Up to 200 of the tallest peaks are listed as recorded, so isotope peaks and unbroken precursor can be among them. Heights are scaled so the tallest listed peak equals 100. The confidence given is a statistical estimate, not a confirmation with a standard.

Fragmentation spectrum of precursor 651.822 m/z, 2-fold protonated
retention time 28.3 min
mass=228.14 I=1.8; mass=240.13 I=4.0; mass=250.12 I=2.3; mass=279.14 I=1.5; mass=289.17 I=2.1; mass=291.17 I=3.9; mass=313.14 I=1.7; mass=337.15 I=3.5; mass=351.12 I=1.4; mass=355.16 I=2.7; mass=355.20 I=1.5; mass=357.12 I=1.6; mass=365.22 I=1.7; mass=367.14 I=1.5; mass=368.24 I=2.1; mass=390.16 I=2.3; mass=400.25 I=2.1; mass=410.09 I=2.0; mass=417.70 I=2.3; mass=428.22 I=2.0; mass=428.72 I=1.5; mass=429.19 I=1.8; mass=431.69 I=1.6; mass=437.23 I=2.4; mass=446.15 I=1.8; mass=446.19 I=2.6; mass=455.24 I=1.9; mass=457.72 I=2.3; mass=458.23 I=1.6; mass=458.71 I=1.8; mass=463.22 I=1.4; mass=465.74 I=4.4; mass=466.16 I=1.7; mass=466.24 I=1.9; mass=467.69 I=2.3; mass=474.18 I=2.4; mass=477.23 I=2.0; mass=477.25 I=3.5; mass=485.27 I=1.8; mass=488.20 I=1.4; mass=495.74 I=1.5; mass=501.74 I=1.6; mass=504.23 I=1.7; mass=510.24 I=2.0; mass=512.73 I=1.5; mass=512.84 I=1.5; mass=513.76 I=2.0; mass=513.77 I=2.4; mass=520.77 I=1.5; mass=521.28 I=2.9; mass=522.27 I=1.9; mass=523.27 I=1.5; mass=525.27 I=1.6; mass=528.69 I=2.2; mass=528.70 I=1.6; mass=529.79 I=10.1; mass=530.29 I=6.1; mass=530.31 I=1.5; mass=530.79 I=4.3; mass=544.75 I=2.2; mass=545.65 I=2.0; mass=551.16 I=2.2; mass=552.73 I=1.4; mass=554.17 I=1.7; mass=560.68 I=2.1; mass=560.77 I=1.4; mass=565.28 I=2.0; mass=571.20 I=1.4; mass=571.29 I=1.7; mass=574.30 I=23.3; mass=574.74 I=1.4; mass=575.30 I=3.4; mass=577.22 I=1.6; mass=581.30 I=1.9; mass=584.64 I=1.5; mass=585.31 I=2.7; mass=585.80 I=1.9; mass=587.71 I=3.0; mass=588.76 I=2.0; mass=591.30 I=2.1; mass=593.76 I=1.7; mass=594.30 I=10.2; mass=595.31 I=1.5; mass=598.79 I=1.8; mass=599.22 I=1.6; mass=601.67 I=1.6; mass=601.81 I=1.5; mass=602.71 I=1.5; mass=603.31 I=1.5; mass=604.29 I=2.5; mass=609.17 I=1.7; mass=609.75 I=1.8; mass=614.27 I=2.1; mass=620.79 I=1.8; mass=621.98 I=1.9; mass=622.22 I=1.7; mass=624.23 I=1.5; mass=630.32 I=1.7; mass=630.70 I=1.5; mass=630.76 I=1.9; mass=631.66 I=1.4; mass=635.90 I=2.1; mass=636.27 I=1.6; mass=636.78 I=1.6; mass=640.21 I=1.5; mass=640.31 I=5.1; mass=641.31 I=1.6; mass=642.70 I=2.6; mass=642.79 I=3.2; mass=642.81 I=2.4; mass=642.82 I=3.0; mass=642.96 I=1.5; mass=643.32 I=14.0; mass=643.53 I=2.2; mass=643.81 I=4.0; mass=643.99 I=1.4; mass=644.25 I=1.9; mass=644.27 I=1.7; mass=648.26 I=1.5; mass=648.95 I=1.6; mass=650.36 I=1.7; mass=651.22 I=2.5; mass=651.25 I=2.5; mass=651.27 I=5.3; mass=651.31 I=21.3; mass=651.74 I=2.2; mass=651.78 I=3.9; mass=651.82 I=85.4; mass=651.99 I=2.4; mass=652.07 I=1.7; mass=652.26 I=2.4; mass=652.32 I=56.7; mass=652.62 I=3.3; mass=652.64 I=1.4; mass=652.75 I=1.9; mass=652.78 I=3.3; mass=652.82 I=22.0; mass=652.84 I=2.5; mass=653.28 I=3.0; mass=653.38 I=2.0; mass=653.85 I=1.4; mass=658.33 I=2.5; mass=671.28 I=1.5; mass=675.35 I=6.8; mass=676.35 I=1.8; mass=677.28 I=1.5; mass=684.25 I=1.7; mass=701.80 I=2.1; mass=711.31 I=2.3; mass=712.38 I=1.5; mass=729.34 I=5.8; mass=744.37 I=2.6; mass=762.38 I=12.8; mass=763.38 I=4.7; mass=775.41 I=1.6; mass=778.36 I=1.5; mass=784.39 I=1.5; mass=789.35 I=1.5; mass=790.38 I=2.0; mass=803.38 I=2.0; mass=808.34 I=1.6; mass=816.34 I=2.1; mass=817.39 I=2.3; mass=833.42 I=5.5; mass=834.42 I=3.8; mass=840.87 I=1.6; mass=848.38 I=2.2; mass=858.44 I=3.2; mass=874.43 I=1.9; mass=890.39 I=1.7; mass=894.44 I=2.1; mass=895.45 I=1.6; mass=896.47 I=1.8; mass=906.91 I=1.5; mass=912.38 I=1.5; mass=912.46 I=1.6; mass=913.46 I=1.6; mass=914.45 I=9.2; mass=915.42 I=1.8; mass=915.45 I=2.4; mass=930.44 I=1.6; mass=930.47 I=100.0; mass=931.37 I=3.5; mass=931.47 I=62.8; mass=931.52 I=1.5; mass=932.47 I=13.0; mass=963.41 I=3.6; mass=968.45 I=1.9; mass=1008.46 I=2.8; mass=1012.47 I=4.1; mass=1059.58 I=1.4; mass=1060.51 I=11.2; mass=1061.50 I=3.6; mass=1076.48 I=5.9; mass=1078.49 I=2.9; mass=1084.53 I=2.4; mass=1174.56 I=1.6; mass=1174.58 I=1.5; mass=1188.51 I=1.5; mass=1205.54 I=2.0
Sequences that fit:
#1 DEKPASTPWGSK [almost certain, 99%]
PTMs: none
Formula: C57H87N15O20
Protein match: Actin-related protein 2/3 complex subunit 1A (ARPC1A, Q92747)
Cleavage: one end was not made by the enzyme
Peak identities: 291.17 -> y3, 355.16 -> b3-H2O, 355.20 -> internal EKP, 465.74 -> y9²⁺, 477.25 -> y4, 520.77 -> y10-H2O²⁺, 521.28 -> y10-NH3²⁺, 529.79 -> y10²⁺, 530.29 -> y10²⁺ M+1, 530.79 -> y10²⁺ M+2, 574.30 -> y5, 575.30 -> y5 M+1, 585.31 -> y11-H2O²⁺, 585.80 -> y11-NH3²⁺, 594.30 -> y11²⁺, 640.31 -> internal PASTPW, 641.31 -> internal PASTPW M+1, 642.82 -> prec-H2O²⁺, 651.82 -> prec²⁺, 658.33 -> y6-NH3, 675.35 -> y6, 676.35 -> y6 M+1, 729.34 -> b7, 744.37 -> y7-H2O, 762.38 -> y7, 763.38 -> y7 M+1, 833.42 -> y8, 834.42 -> y8 M+1, 912.46 -> y9-H2O, 913.46 -> y9-H2O M+1, 930.47 -> y9, 931.47 -> y9 M+1, 932.47 -> y9 M+2, 1012.47 -> b9

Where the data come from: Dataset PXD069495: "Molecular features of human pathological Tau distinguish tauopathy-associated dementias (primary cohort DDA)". Sample origin: Homo sapiens. Sample details: material: cerebral cortex; clinical group: chronic traumatic encephalopathy; extract: sarkosyl-insoluble fraction. Enzymatic digestion was performed using trypsin. The instrument used was timsTOF Pro.